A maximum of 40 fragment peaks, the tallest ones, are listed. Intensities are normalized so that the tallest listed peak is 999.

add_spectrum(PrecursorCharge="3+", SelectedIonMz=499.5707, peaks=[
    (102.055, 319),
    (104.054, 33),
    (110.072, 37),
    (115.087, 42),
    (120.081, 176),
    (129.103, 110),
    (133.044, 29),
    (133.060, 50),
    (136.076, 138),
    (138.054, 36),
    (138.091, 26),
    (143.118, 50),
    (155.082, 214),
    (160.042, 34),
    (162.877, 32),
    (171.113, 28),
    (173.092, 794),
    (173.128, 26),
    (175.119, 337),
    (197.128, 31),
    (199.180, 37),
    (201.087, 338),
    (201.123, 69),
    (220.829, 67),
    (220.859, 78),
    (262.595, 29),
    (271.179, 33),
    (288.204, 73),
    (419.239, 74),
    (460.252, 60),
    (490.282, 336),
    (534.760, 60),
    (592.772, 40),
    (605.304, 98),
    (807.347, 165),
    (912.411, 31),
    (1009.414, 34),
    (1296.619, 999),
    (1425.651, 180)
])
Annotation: 175.119 -> y1; 288.204 -> y2; 419.239 -> y3; 490.282 -> y4; 605.304 -> y5; 912.411 -> y7; 534.760 -> y8(2+); 1296.619 -> y10; 1425.651 -> y11; 201.087 -> b2; 271.179 -> y2-17; 173.092 -> a2; 102.055 -> immonium E; 104.054 -> immonium M; 120.081 -> immonium F; 133.044 -> immonium C(cam)
Candidate: AELDRFC[Carbamidomethyl]DAMIR
Posterior probability: 99%
Calculated mass: 1495.6912 Da
Mass error: -0.6 ppm
Explained intensity: 73%
Neutral mass: 1495.690 Da

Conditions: The proteins underwent trypsin digestion. Note that the instrument was Orbitrap Fusion. Charge deconvolution was applied to those fragments whose charge was readable.